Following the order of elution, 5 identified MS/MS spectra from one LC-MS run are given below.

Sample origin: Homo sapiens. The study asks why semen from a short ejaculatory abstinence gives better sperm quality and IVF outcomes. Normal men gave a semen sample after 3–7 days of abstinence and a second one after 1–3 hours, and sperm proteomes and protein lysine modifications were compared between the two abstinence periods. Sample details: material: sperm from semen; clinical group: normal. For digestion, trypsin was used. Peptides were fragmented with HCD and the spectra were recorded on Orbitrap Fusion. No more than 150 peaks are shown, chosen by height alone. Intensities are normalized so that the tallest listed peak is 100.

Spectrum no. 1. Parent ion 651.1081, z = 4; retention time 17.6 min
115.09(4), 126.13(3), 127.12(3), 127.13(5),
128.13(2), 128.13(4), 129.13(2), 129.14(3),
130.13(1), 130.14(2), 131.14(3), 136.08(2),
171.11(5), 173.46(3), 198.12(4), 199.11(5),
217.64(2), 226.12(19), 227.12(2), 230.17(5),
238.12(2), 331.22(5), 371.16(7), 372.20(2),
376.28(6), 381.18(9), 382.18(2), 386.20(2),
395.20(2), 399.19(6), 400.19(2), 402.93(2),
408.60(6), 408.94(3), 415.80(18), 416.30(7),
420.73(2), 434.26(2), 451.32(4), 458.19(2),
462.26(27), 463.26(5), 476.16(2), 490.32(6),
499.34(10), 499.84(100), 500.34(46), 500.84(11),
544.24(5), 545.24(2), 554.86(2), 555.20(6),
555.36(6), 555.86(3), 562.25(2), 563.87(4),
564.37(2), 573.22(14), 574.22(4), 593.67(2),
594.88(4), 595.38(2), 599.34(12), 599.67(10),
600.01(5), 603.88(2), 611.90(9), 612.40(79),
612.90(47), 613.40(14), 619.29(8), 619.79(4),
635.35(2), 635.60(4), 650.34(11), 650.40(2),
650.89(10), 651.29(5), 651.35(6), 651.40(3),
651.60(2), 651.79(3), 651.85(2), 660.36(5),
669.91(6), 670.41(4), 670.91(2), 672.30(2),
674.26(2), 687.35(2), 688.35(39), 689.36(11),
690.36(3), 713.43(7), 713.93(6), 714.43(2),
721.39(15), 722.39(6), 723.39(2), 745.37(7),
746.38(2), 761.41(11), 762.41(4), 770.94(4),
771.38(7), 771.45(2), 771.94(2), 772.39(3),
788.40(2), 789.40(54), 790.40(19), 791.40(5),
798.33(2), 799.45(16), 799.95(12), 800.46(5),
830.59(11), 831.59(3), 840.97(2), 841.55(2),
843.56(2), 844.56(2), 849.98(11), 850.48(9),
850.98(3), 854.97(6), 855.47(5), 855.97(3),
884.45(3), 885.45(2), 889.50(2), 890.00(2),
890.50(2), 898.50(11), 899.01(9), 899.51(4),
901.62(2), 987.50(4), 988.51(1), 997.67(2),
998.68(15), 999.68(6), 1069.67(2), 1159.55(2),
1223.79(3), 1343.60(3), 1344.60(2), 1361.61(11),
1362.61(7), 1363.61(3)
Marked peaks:
126.13  reporter ion
127.12  reporter ion
127.13  reporter ion
128.13  reporter ion
128.13  reporter ion
129.13  reporter ion
129.14  reporter ion
130.13  reporter ion
130.14  reporter ion
131.14  reporter ion
198.12  internal PQ-CO
226.12  internal PQ
227.12  internal PQ 13C
230.17  whole tag
331.22  b1
376.28  y1
408.60  y7(3+)
408.94  y7(3+) 13C
415.80  y3(2+)
416.30  y3(2+) 13C
434.26  a2
451.32  y4(2+)
462.26  b2
463.26  b2 13C
499.84  y5(2+)
500.34  y5(2+) 13C
500.84  y5(2+) 13C2
555.36  y6-NH3(2+)
555.86  y6-NH3(2+) 13C
563.87  y6(2+)
564.37  y6(2+) 13C
603.88  y7-NH3(2+)
612.40  y7(2+)
612.90  y7(2+) 13C
613.40  y7(2+) 13C2
660.36  a4
669.91  y8(2+)
670.41  y8(2+) 13C
670.91  y8(2+) 13C2
688.35  b4
689.36  b4 13C
690.36  b4 13C2
713.43  y9(2+)
713.93  y9(2+) 13C
714.43  y9(2+) 13C2
761.41  a5
762.41  a5 13C
770.94  y10(2+)
771.45  y10(2+) 13C
789.40  b5
790.40  b5 13C
791.40  b5 13C2
799.45  y11(2+)
799.95  y11(2+) 13C
800.46  y11(2+) 13C2
830.59  y3
831.59  y3 13C
840.97  y12-H2O(2+)
849.98  y12(2+)
850.48  y12(2+) 13C
850.98  y12(2+) 13C2
901.62  y4
998.68  y5
999.68  y5 13C
1223.79  y7
Putative IDs: {"[+229.1629]-TMPETP[+15.9949]TGDSDPQPAPK[+229.1629]K[+229.1629] picked at isotope +1": "probable, 90%"}

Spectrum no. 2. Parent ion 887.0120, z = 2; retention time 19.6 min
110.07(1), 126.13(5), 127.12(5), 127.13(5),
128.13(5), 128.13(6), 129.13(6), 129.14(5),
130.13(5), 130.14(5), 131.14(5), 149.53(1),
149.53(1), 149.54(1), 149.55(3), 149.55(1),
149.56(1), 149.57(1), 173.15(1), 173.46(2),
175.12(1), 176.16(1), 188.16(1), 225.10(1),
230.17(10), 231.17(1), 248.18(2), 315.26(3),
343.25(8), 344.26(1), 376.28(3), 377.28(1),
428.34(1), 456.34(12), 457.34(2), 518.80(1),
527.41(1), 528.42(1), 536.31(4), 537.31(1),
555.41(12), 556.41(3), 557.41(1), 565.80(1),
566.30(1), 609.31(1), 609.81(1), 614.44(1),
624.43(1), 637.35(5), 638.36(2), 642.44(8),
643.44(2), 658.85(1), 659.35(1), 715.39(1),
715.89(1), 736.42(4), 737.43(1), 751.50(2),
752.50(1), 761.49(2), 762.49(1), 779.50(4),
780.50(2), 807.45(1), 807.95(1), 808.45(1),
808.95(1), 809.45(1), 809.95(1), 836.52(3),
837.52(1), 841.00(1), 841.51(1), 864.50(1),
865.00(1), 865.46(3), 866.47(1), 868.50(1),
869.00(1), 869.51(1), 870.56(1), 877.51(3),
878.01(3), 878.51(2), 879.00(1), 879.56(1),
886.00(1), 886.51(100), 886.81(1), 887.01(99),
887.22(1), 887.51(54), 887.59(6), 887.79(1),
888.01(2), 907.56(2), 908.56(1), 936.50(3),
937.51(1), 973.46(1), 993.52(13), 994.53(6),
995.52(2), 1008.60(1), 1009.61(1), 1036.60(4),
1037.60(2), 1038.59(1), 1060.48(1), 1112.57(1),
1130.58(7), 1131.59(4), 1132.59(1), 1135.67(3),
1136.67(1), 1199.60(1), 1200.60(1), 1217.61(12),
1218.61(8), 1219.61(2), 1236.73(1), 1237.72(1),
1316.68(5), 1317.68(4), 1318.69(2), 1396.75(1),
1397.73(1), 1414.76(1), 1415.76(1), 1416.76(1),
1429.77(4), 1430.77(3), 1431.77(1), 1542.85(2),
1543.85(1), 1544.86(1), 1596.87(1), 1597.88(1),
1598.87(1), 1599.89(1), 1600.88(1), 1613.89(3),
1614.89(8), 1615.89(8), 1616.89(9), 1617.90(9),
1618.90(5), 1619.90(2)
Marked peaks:
110.07  imm(H)
126.13  reporter ion
127.12  reporter ion
127.13  reporter ion
128.13  reporter ion
128.13  reporter ion
129.13  reporter ion
129.14  reporter ion
130.13  reporter ion
130.14  reporter ion
131.14  reporter ion
225.10  internal SH
230.17  whole tag
231.17  whole tag 13C
315.26  a1
343.25  b1
344.26  b1 13C
376.28  y1
377.28  y1 13C
428.34  a2
456.34  b2
457.34  b2 13C
518.80  b8(2+)
527.41  a3
528.42  a3 13C
536.31  y2
537.31  y2 13C
555.41  b3
556.41  b3 13C
557.41  b3 13C2
565.80  y8(2+)
566.30  y8(2+) 13C
609.31  y9(2+)
609.81  y9(2+) 13C
614.44  a4
624.43  b4-H2O
637.35  y3
638.36  y3 13C
642.44  b4
643.44  b4 13C
658.85  y10(2+)
659.35  y10(2+) 13C
715.39  y11(2+)
715.89  y11(2+) 13C
736.42  y4
737.43  y4 13C
751.50  a5
752.50  a5 13C
761.49  b5-H2O
762.49  b5-H2O 13C
779.50  b5
780.50  b5 13C
836.52  b6
837.52  b6 13C
865.46  y5
866.47  y5 13C
877.51  precursor-H2O(2+)
878.01  precursor-H2O(2+) 13C
878.51  precursor-H2O(2+) 13C2
879.00  precursor-H2O(2+) 13C3
879.56  a7
886.51  precursor(2+)
887.01  precursor(2+) 13C
887.51  precursor(2+) 13C2
888.01  precursor(2+) 13C3
907.56  b7
908.56  b7 13C
936.50  y6
937.51  y6 13C
993.52  y7
994.53  y7 13C
995.52  y7 13C2
1008.60  a8
1009.61  a8 13C
1036.60  b8
1037.60  b8 13C
1112.57  y8-H2O
1130.58  y8
1131.59  y8 13C
1132.59  y8 13C2
1135.67  b9
1136.67  b9 13C
1199.60  y9-H2O
1200.60  y9-H2O 13C
1217.61  y9
1218.61  y9 13C
1219.61  y9 13C2
1236.73  b10
1316.68  y10
1317.68  y10 13C
1318.69  y10 13C2
1396.75  b11
1429.77  y11
1430.77  y11 13C
1431.77  y11 13C2
Putative IDs: {"[+229.1629]-LLVSHGAEVTC[+57.0215]K[+229.1629] picked at isotope +1": "confident, 99%"}

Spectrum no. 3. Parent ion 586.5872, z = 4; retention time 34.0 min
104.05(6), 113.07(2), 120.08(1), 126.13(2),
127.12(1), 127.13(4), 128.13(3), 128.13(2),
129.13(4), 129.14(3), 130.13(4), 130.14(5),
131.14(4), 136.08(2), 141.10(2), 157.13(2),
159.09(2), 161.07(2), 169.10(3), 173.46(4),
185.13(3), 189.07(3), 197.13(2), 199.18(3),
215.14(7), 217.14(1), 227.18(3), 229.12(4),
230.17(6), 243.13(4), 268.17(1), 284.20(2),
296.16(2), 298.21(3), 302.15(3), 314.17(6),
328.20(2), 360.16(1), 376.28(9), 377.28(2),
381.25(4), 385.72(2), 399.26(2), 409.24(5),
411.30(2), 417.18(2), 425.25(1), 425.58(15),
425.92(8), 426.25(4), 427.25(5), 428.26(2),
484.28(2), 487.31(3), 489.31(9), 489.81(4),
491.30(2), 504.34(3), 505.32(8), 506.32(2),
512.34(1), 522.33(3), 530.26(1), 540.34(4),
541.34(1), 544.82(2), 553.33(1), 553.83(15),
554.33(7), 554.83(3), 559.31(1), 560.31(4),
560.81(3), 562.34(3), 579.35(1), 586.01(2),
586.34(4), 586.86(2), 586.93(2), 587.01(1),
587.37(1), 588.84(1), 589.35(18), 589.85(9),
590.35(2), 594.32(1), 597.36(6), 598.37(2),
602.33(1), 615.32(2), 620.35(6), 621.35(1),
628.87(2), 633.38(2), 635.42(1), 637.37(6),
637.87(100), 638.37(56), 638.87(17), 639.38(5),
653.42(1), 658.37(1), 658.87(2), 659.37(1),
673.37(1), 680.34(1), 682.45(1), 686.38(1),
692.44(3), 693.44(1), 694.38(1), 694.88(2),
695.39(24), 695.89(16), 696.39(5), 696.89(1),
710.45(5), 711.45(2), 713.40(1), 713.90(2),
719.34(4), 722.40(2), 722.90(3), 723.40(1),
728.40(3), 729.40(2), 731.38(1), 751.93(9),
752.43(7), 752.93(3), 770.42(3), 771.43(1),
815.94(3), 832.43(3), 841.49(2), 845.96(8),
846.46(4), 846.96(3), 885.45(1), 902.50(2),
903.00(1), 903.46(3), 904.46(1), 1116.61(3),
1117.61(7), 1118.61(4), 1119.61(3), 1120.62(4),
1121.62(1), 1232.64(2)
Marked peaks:
104.05  imm(M)
126.13  reporter ion
127.12  reporter ion
127.13  reporter ion
128.13  reporter ion
128.13  reporter ion
129.13  reporter ion
129.14  reporter ion
130.13  reporter ion
130.14  reporter ion
131.14  reporter ion
141.10  internal PA-CO
157.13  internal LA-CO
161.07  internal GM-CO
169.10  internal PA
185.13  internal LA
189.07  internal GM
199.18  internal IL-CO
215.14  a2
227.18  internal IL
229.12  internal LD
230.17  whole tag
243.13  b2
284.20  internal LLG
296.16  b3-H2O
298.21  internal LAI
302.15  internal LGM
314.17  b3
360.16  internal MLD
376.28  y1
377.28  y1 13C
399.26  a4
409.24  b4-H2O
411.30  internal LAIL
417.18  internal GMLD
425.58  y7(3+)
425.92  y7(3+) 13C
426.25  y7(3+) 13C2
427.25  b4
428.26  b4 13C
487.31  y2-H2O
489.31  y4(2+)
489.81  y4(2+) 13C
505.32  y2
506.32  y2 13C
512.34  a5
522.33  b5-H2O
540.34  b5
541.34  b5 13C
544.82  y5-H2O(2+)
553.83  y5(2+)
554.33  y16(4+)
589.35  y6(2+)
589.85  y6(2+) 13C
590.35  y6(2+) 13C2
602.33  y3-H2O
620.35  y3
621.35  y3 13C
628.87  y7-H2O(2+)
635.42  b6-H2O
637.87  y7(2+)
638.37  y7(2+) 13C
638.87  y7(2+) 13C2
639.38  y7(2+) 13C3
653.42  b6
673.37  internal AEK[+229.1629]D
682.45  a7
686.38  y8-H2O(2+)
692.44  b7-H2O
693.44  b7-H2O 13C
695.39  y8(2+)
695.89  y8(2+) 13C
696.39  y8(2+) 13C2
696.89  y8(2+) 13C3
710.45  b7
711.45  b7 13C
751.93  y9(2+)
752.43  y9(2+) 13C
752.93  y9(2+) 13C2
770.42  internal PAEK[+229.1629]D
771.43  internal PAEK[+229.1629]D 13C
841.49  b8
845.96  y11(2+)
846.46  y11(2+) 13C
846.96  y11(2+) 13C2
902.50  y12(2+)
903.00  y12(2+) 13C
Putative IDs: {"ELAILLGMLDPAEK[+229.1629]DEK[+229.1629]": "confident, 99%"}
Precursor mass error: +1.0 ppm

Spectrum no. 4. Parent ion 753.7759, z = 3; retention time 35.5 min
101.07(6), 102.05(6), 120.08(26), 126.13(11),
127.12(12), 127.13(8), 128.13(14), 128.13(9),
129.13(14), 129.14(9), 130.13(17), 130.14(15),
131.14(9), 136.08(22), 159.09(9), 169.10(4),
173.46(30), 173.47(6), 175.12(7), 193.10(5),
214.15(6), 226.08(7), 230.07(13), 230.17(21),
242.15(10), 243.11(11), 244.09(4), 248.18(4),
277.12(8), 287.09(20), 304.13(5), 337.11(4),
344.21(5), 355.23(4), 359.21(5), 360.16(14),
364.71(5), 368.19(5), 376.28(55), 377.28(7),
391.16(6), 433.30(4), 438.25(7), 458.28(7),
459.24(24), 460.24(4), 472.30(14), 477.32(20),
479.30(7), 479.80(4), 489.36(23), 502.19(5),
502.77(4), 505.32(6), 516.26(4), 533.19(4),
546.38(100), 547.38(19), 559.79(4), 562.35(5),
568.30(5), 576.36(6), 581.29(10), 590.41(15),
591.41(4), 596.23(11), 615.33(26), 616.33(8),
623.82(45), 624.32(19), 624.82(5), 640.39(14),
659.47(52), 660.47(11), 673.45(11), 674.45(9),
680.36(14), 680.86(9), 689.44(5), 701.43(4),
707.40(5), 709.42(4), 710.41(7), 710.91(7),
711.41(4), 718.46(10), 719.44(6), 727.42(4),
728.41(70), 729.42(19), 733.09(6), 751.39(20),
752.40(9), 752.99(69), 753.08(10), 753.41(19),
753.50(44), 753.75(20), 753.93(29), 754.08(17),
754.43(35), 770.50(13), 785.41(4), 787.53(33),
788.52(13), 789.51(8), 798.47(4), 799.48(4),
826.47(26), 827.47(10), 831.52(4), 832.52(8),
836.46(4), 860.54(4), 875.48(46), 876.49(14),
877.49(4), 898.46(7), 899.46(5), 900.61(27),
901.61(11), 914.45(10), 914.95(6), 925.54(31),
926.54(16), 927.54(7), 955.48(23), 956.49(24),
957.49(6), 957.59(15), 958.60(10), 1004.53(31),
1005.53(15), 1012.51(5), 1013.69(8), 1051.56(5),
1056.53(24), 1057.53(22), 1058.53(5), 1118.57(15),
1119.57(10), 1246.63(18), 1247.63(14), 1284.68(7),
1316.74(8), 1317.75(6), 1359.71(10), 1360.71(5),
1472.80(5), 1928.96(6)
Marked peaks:
101.07  imm(Q)
102.05  imm(E)
120.08  imm(F)
126.13  reporter ion
127.12  reporter ion
127.13  reporter ion
128.13  reporter ion
128.13  reporter ion
129.13  reporter ion
129.14  reporter ion
130.13  reporter ion
130.14  reporter ion
131.14  reporter ion
214.15  internal QL-CO
226.08  internal EN-H2O
230.17  whole tag
242.15  internal QL
243.11  internal NQ
244.09  internal EN
277.12  internal FE
344.21  b1
355.23  internal QLL
376.28  y1
377.28  y1 13C
391.16  internal FEN
459.24  b2
460.24  b2 13C
489.36  y2
516.26  b3
546.38  y3
547.38  y3 13C
615.33  b4
616.33  b4 13C
659.47  y4
660.47  y4 13C
728.41  b5
729.42  b5 13C
770.50  y5-NH3
787.53  y5
788.52  y5 13C
875.48  b6
876.49  b6 13C
877.49  b6 13C2
900.61  y6
901.61  y6 13C
1004.53  b7
1005.53  b7 13C
1013.69  y7
1118.57  b8
1119.57  b8 13C
1246.63  b9
1247.63  b9 13C
1359.71  b10
1360.71  b10 13C
1472.80  b11
Putative IDs: {"[+229.1629]-NN[+0.9840]GVLFENQLLQIGLK[+229.1629]": "confident, 98%"}
Precursor mass error: +0.8 ppm

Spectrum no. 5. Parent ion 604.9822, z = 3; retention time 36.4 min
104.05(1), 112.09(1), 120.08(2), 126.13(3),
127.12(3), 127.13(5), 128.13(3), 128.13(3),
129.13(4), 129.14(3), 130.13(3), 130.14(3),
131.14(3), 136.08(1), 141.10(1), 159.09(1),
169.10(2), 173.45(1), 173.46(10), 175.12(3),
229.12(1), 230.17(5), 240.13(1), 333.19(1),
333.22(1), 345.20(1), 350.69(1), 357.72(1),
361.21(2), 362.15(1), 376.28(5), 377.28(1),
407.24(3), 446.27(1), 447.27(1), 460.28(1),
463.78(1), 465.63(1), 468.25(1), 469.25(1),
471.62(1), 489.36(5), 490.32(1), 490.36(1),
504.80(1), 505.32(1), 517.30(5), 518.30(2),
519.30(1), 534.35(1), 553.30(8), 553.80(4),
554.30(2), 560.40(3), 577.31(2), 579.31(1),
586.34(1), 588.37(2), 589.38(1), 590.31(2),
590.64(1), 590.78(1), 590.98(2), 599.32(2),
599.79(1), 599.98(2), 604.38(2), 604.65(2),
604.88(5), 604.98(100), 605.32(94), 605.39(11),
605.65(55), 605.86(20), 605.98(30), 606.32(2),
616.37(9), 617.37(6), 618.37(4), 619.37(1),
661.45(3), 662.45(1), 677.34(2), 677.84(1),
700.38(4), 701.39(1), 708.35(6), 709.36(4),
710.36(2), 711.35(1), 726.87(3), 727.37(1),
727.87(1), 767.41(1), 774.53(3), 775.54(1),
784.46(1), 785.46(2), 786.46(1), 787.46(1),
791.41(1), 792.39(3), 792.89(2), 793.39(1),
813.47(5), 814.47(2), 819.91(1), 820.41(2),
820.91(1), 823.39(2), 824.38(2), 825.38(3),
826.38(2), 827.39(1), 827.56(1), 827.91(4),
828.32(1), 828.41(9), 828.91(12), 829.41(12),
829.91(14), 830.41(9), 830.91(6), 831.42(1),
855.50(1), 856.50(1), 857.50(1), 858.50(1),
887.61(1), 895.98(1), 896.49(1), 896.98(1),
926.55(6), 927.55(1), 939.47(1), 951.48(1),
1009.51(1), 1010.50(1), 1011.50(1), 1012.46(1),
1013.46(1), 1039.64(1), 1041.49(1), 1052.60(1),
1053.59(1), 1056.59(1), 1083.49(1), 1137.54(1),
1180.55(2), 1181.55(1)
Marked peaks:
104.05  imm(M)
112.09  imm(R-NH3)
126.13  reporter ion
127.12  reporter ion
127.13  reporter ion
128.13  reporter ion
128.13  reporter ion
129.13  reporter ion
129.14  reporter ion
130.13  reporter ion
130.14  reporter ion
131.14  reporter ion
175.12  y1
230.17  whole tag
240.13  internal PAA
333.19  y3
333.22  a1
361.21  b1
446.27  y4
447.27  y4 13C
460.28  b2
517.30  b3
518.30  b3 13C
577.31  y5
588.37  a4
589.38  a4 13C
590.78  y11-NH3(2+)
604.98  precursor(3+)
605.32  precursor(3+) 13C
605.65  precursor(3+) 13C2
605.98  precursor(3+) 13C3
616.37  b4
617.37  b4 13C
677.34  y13(2+)
677.84  y13(2+) 13C
708.35  y6
709.36  y6 13C
710.36  y6 13C2
711.35  y6 13C3
726.87  y14(2+)
727.37  y14(2+) 13C
727.87  y14(2+) 13C2
784.46  b6
855.50  b7
856.50  b7 13C
857.50  b7 13C2
858.50  b7 13C3
1012.46  y9-NH3
1013.46  y9-NH3 13C
1083.49  y10-NH3
1180.55  y11-NH3
1181.55  y11-NH3 13C
Putative IDs: {"[+229.1629]-MVGVPAALDMMLTGR with a sodium ion in place of a proton (+21.982 Da); the site is not settled": "probable, 90%"}